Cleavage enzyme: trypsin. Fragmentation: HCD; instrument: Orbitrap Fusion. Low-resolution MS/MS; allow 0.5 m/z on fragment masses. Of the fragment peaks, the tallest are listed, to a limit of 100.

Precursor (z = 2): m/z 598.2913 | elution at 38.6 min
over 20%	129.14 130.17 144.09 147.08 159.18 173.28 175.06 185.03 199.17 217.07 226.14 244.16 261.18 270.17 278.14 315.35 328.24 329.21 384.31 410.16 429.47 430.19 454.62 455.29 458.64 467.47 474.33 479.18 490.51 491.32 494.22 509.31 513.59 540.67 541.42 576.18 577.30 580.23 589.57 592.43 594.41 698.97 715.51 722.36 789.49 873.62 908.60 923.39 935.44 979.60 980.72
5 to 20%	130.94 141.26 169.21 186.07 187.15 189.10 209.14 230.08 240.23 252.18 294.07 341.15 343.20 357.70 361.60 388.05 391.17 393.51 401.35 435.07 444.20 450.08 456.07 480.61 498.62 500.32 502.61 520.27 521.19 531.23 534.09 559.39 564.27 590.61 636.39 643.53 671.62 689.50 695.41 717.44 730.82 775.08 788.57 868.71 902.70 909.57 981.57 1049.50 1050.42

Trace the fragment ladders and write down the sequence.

A neutral mass of 1194.568 Da follows from the precursor at m/z 598.2913 with charge 2+.

y-ion series, C-terminus onward, starting at 19.018 (water plus a proton):
y1 147.08: +128.06 = K/Q
y2 261.18: +114.10 = N
y4 479.18: +218.00 = tentatively A + F, or A + M(+15.99), or M + S, order unknown
y5 594.41: +115.23 = D
y6 722.36: +127.95 = K/Q
y7 908.60: +186.24 = W
y8 979.60: +71.00 = A
From the end of the y ladder to the whole peptide (MH+): 215.98 = tentatively D + T, or E + S, order unknown

b series | from N-terminus | start H+ (1.007):
b2 217.07: +216.06 = tentatively D + T, or E + S, order unknown
b4 474.33: +257.26 = tentatively A + W, or C(+57.02) + P, or E + K/Q, or R + T, order unknown
b6 717.44: +243.11 = tentatively D + K/Q, or E + N, or G + W, or R + S, order unknown
b8 935.44: +218.00 = tentatively A + F, or A + M(+15.99), or M + S, order unknown
b9 1049.50: +114.06 = N
Taking water and the last b ion from MH+ leaves 128.06 = K/Q

That gives (216.06 Da)AW(K/Q)D(218.00 Da)N(K/Q); these steps do not settle the rest.

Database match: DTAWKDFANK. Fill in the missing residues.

DT weighs 216.075, for the gap of 216.06.
FA weighs 218.106, for the gap of 218.00.
Total: 1194.567 Da calculated, 1194.568 Da from the precursor.

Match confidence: very high
What each peak is:
mz,ion
129.14,y1-H2O
490.51,y8^2+
722.36,y6
270.17,b3-H2O
589.57,parent-H2O^2+
159.18,W immonium
908.60,y7
147.08,y1
540.67,y9^2+
479.18,y4
594.41,y5
979.60,y8
217.07,b2
474.33,b4
980.72,y8 13C
261.18,y2
935.44,b8
1049.50,b9
189.10,a2
909.57,y7 13C
717.44,b6